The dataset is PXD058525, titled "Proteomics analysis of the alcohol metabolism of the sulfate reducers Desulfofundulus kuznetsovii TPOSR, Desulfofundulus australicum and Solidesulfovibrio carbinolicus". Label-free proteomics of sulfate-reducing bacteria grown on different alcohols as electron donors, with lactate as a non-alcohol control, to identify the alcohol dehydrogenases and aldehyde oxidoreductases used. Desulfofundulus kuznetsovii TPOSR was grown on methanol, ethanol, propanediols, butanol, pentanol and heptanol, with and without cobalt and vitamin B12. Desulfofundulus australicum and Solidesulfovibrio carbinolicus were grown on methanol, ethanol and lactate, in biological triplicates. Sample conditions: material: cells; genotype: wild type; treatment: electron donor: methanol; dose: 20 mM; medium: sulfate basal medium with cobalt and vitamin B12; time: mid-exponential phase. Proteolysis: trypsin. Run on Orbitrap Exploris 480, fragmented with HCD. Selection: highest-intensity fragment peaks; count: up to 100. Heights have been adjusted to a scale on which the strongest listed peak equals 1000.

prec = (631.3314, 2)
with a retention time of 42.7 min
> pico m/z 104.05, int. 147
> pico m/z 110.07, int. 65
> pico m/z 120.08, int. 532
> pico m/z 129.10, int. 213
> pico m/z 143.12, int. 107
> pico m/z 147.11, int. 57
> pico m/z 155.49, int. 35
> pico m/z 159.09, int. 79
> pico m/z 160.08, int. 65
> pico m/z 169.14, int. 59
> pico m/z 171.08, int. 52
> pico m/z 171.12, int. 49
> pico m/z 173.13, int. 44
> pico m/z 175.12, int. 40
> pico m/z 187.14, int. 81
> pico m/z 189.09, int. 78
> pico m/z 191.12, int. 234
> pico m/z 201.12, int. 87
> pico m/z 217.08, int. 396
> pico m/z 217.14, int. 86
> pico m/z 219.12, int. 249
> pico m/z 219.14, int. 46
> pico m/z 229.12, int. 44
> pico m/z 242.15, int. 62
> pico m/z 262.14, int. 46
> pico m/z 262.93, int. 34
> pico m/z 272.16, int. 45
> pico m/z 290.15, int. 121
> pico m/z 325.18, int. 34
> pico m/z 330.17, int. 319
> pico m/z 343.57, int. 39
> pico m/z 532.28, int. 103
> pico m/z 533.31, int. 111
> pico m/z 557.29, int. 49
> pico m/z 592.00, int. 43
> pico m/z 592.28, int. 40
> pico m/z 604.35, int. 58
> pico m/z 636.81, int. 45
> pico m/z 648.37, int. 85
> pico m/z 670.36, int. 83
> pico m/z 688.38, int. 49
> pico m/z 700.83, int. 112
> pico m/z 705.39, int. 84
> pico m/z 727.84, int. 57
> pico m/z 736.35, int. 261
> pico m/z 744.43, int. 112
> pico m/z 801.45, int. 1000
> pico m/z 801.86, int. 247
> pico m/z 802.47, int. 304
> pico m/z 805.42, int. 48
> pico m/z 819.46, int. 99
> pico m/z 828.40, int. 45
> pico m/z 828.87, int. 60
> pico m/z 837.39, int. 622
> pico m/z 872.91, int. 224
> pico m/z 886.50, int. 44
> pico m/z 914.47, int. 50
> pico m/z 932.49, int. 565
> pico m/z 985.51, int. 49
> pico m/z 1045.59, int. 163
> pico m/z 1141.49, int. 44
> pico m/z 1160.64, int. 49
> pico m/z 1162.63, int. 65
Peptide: TDLMGLVREDL (very strong, 99%)
Modified residues: none; Formula: C53H92N14O19S; Monoisotopic mass: 1260.6384 Da; Error: +7.8 ppm; Bonds covered: 6 of 10; From protein: Adenylyl-sulfate reductase subunit alpha (aprA, A0A4P6HRV0); Residues: 95-105; Residues the ladder does not order: T1-D2, L6-V7, E9-L11
Ions assigned:
* 104.05 = imm(M)
* 189.09 = a2
* 217.08 = b2
* 229.12 = y2-H2O
* 330.17 = b3
* 532.28 = y4
* 744.43 = y6
* 801.45 = y7
* 886.50 = b8
* 914.47 = y8-H2O
* 932.49 = y8
* 1045.59 = y9